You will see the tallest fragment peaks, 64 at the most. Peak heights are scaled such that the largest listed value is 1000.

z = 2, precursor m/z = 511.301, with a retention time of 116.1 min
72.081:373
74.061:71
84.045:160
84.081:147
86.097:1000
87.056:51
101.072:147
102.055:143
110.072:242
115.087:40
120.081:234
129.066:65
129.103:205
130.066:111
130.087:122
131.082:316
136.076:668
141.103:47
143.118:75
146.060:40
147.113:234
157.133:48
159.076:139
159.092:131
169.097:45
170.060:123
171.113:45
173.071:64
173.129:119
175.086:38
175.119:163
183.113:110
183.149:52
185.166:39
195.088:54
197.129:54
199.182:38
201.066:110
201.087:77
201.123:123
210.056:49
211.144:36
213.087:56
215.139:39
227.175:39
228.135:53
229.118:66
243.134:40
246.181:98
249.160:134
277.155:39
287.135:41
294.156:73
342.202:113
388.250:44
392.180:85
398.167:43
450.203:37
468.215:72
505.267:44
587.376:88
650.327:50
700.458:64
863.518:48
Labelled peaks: 147.113 (y1 +K); 246.181 (y2 +V); 587.376 (y5 +DLI); 700.458 (y6 +I); 863.518 (y7 +Y); 159.076 (b2 +SA); 129.103 (y1-H2O); 130.087 (y1-NH3); 131.082 (a2); 199.182 (int LI-CO); 201.123 (int ID-CO); 227.175 (int LI); 229.118 (int ID); 249.160 (int YI-CO); 277.155 (int YI); 342.202 (int IDL); 392.180 (int YID); 505.267 (int YIDL); 72.081 (immonium V); 84.081 (immonium K-NH3); 86.097 (immonium L/I); 136.076 (immonium Y)
Ranking:
1) SAYIDLIVK (leaning)
Observed mass: 1020.587 Da

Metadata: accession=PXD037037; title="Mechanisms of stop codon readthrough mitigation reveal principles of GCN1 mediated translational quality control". The study covers Caenorhabditis elegans and Homo sapiens. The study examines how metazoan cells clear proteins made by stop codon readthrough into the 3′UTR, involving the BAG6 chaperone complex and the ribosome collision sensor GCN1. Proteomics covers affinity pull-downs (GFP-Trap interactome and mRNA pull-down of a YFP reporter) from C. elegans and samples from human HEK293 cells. Protease: trypsin. Spectra were acquired by HCD fragmentation; the instrument was Q Exactive HF.